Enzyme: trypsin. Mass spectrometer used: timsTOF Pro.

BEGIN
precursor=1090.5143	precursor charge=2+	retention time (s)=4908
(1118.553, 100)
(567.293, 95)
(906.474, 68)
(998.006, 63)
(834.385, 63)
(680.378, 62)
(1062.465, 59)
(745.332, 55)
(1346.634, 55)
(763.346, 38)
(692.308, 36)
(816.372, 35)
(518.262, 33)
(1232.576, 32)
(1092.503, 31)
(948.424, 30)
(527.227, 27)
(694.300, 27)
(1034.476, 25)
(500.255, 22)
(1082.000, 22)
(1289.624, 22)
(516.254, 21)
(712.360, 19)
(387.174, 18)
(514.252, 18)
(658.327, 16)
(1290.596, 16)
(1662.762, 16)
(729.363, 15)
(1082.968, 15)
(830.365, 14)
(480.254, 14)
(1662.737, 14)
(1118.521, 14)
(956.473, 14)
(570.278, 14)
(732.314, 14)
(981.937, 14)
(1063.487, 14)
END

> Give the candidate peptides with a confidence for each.
  TATMLC(+71.04)AAGGNPDPEISWFK (confidence 0.99)

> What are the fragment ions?
387.174  b4-H2O
480.254  y3
500.255  b5-H2O
518.262  b5
567.293  y4
680.378  y5
692.308  b6
745.332  b7-H2O
763.346  b7
816.372  b8-H2O
834.385  b8
906.474  y7
948.424  b10
1034.476  a11
1062.465  b11
1082.000  precursor-NH3++
1118.553  y9
1232.576  y10
1289.624  y11
1346.634  y12
1662.762  y15

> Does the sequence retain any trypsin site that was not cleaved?
Missed sites: 0.

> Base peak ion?
The ion at m/z 1118.553 is y9, corresponding to the last 9 residues (PDPEISWFK), charge 1+.

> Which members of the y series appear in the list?
y3, y4, y5, y7, y9, y10, y11, y12 and y15.